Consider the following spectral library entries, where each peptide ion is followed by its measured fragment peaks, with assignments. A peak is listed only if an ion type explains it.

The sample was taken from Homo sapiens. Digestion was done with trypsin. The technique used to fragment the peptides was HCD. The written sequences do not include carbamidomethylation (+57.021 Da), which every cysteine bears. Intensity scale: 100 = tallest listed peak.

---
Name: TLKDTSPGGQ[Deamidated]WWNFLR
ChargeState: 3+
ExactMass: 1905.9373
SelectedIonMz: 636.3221
productMz: [120.081,155.082,159.092,175.120,187.145,212.103,215.139,244.131,288.203,341.147,373.166,432.212,435.273,461.244,527.230,532.290,549.316,628.332,631.312,646.343,735.398,857.437,921.475,986.484,1164.565]
i: [5,3,71,36,38,3,19,3,20,15,4,11,21,5,4,4,80,10,4,27,100,5,45,21,5]
ion: ["imm F","int(PG)","imm W","y1","a2","int(PGG)","b2","int(KD)","y2","int(PGGQ[Deamidated])","int(WW)","int(KDTS)","y3","y6++","int(PGGQ[Deamidated]W)","y4-NH3","y4","b6-H2O","y10++","b6","y5","b9","y6","b10","y9"]
Reliability: 99%

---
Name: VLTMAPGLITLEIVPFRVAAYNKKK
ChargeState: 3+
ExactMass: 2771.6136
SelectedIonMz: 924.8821
productMz: [129.103,155.082,185.165,205.101,213.161,215.140,233.096,268.166,275.209,296.198,304.133,314.208,381.251,385.245,417.216,427.239,482.300,488.291,498.276,516.288,831.982,888.533,889.040,939.057,995.601,1052.136,1080.660,1120.179,1120.675,1129.179,1164.697,1230.223,1280.752,1321.777,1420.854,1533.927,1662.980]
i: [3,4,20,4,13,4,8,7,3,10,12,15,4,3,9,5,2,5,10,7,3,2,3,10,9,3,6,5,7,100,20,8,15,9,3,2,3]
ion: ["y1-H2O","int(PG)","a2","int(TM-CO)","b2","int(LT)","int(TM)","int(PGL)","y2","b3-H2O","int(TMA)","b3","int(PGLI)","int(GLIT)","int(LTMA)","b4-H2O","int(PGLIT)","a5","b5-H2O","b5","y14++","y15++","y15++ iso1","y16++","y17++","y18++","y19++","y20-H2O++","y20-NH3++","y20++","y21++","y22++","y23++","y11","y12","y13","y14"]
Reliability: 99%

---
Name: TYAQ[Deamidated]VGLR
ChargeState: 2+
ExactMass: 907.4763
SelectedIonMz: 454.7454
productMz: [136.076,158.092,173.092,175.119,201.087,207.113,235.108,237.123,265.118,271.177,318.145,328.199,336.155,345.224,427.266,444.293,573.336,627.348,644.373,807.436]
i: [14,2,2,8,3,3,2,100,19,1,2,3,4,11,2,20,19,2,99,7]
ion: ["imm Y","y1-NH3","int(AQ[Deamidated]-CO)","y1","int(AQ[Deamidated])","int(YA-CO)","int(YA)","a2","b2","y2-NH3","b3-H2O","y3-NH3","b3","y3","y4-NH3","y4","y5","y6-NH3","y6","y7"]
Reliability: 99%

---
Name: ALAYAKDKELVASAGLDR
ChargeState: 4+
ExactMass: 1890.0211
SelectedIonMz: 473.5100
productMz: [102.055,131.082,136.076,143.118,157.134,158.092,159.076,171.113,175.119,185.128,200.140,201.123,207.113,229.118,235.106,256.166,273.118,290.146,401.214,403.230,460.251,531.288,618.319,689.353]
i: [17,14,55,22,93,14,8,12,100,42,8,80,50,40,19,14,14,26,62,14,83,33,24,20]
ion: ["imm E","int(AS-CO)","imm Y","int(VA-CO)","a2","y1-NH3","int(AS)","int(VA)","y1","b2","int(AK)","int(LD-CO)","int(AY-CO)","int(LD)","int(AY)","b3","y2-NH3","y2","b4-H2O","y3","y4","y5","y6","y7"]
Reliability: 90%